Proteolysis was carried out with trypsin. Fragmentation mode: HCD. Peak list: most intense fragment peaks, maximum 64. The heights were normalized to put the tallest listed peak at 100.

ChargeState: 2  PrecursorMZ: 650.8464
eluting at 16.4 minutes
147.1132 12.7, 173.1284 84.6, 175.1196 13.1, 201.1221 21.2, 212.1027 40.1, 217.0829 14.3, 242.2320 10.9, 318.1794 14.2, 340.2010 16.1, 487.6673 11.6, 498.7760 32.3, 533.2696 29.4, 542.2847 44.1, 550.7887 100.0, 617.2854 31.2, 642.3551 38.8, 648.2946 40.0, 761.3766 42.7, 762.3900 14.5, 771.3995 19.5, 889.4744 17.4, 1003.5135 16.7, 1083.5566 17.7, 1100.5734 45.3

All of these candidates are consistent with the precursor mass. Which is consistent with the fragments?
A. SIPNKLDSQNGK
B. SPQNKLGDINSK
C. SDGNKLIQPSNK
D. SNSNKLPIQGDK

A fits best.

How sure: firm
Marked peaks:
y1 147.1132
y3 318.1794
y5 533.2696
y6 648.2946
y7 761.3766
y8 889.4744
y9 1003.5135
y10 1100.5734
y10++ 550.7887
b2 201.1221
y10-NH3 1083.5566
y10-NH3++ 542.2847
a2 173.1284
int(PN) 212.1027
int(PNK) 340.2010